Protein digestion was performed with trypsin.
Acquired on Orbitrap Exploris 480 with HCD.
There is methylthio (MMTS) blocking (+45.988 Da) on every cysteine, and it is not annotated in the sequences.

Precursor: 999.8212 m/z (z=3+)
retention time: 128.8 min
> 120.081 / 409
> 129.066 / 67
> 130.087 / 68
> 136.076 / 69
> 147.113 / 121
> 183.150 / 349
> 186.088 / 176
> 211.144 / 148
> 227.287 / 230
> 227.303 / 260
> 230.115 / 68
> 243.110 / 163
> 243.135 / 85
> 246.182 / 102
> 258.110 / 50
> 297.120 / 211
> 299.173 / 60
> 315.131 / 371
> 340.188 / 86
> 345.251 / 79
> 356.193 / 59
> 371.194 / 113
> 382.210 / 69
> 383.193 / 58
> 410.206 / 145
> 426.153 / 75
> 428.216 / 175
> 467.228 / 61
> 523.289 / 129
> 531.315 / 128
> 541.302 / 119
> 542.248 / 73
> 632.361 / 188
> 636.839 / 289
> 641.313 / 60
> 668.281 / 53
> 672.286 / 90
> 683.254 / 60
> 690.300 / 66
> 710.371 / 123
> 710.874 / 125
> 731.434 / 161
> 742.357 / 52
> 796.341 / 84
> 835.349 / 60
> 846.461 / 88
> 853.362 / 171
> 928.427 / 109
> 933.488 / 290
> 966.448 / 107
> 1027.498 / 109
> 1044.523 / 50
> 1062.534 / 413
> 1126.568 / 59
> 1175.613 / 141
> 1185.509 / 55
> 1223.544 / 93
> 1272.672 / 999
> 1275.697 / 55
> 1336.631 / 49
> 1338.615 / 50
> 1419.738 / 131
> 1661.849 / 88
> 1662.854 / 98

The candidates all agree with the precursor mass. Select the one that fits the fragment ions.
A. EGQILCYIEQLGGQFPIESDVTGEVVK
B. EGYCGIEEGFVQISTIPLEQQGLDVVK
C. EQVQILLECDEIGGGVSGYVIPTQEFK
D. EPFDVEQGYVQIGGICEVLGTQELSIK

A = EGQILCYIEQLGGQFPIESDVTGEVVK.

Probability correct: 99%
Interpreted peaks: 1272.672 (y12) | 1062.534 (y10) | 120.081 (immonium F) | 315.131 (b3) | 183.150 (int PI-CO) | 933.488 (y9) | 636.839 (y12++) | 297.120 (b3-H2O) | 632.361 (y6) | 186.088 (int GQ) | 428.216 (b4) | 853.362 (b7) | 243.110 (int GGQ) | 731.434 (y7) | 211.144 (int PI) | 410.206 (b4-H2O) | 1175.613 (y11) | 1419.738 (y13) | 523.289 (b5-H2O) | 531.315 (y5) | 710.874 (y13++ iso1) | 710.371 (y13++) | 147.113 (y1) | 541.302 (b5) | 371.194 (int IEQ) | 966.448 (b8) | 246.182 (y2) | 1662.854 (y16 iso1) | 1223.544 (b10) | 672.286 (b6-H2O) | 1661.849 (y16) | 846.461 (y8) | 340.188 (int PIE) | 243.135 (int IE) | 345.251 (y3) | 426.153 (int LCY) | 542.248 (int PIESD) | 136.076 (immonium Y) | 130.087 (y1-NH3) | 230.115 (int EQ-CO) | 690.300 (b6) | 299.173 (int GQI) | 835.349 (b7-H2O) | 641.313 (int PIESDV) | 356.193 (int QLGG) | 1044.523 (y10-H2O) | 258.110 (int EQ) | 1336.631 (b11)